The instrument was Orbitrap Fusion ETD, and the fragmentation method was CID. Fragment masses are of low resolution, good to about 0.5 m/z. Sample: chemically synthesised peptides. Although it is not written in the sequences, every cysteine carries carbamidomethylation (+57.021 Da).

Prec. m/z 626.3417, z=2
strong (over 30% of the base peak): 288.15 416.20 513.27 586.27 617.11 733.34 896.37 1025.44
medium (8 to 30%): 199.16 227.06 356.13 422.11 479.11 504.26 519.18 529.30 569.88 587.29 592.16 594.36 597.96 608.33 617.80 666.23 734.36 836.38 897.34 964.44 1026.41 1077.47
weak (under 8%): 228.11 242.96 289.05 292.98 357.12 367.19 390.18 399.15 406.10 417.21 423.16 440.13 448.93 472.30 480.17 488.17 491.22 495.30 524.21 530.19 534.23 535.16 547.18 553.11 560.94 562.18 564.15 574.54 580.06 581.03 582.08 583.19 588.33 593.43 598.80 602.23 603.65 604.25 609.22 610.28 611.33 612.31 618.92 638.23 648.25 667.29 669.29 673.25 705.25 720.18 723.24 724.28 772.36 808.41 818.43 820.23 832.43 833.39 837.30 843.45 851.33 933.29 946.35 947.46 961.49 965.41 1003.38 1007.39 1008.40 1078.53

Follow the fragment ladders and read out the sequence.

The precursor ion at m/z 626.3417 carries charge 2+, so its neutral mass is 1250.669 Da.

y series, reading in from the C-terminus, initial value water plus a proton (19.018):
y2 288.15: +269.13 = a gap consistent with L/I + R
y3 416.20: +128.05 = K/Q
y4 529.30: +113.10 = L/I
y5 586.27: +56.97 = G
y6 733.34: +147.07 = a mass that would fit F, or M(+15.99)
y7 896.37: +163.03 = Y
y8 1025.44: +129.07 = E
What remains between the final y ion and the whole peptide (MH+)? 226.24 = a gap consistent with E + P, or L/I + L/I

b series, read from the N-terminus, starting from a proton (1.007):
b2 227.06: +226.05 = a gap consistent with E + P, or L/I + L/I
b3 356.13: +129.07 = E
b4 519.18: +163.05 = Y
b5 666.23: +147.05 = a mass that would fit F, or M(+15.99)
b6 723.24: +57.01 = G
b7 836.38: +113.14 = L/I
b8 964.44: +128.06 = K/Q
b9 1077.47: +113.03 = L/I
Gap between the last b ion and the whole peptide (MH+, less water): 156.20 = R

From these steps alone: [gap 226.05]EY[gap 147.05]GL(K/Q)LR. Any L could be I.

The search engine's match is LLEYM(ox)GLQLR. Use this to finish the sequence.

226.05 Da is LL, whose residues add up to 226.168.
147.05 Da is M(ox), whose residues add up to 147.035.
Calculated mass 1250.669 Da; observed 1250.669 Da.

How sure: 99%
Fragment annotation:
288.15 → y2
416.20 → y3
529.30 → y4
586.27 → y5
733.34 → y6
896.37 → y7
1025.44 → y8
513.27 → y8²⁺
569.88 → y9²⁺
227.06 → b2
356.13 → b3
519.18 → b4
666.23 → b5
723.24 → b6
836.38 → b7
964.44 → b8
1077.47 → b9
399.15 → y3-NH3
1007.39 → y8-H2O
504.26 → y8-H2O²⁺
648.25 → b5-H2O
705.25 → b6-H2O
818.43 → b7-H2O
946.35 → b8-H2O
199.16 → a2
491.22 → a4
617.11 → parent-H2O²⁺
357.12 → b3 13C
417.21 → y3 13C
530.19 → y4 13C
587.29 → y5 13C
667.29 → b5 13C
724.28 → b6 13C
734.36 → y6 13C
837.30 → b7 13C
897.34 → y7 13C
965.41 → b8 13C
1026.41 → y8 13C
1078.53 → b9 13C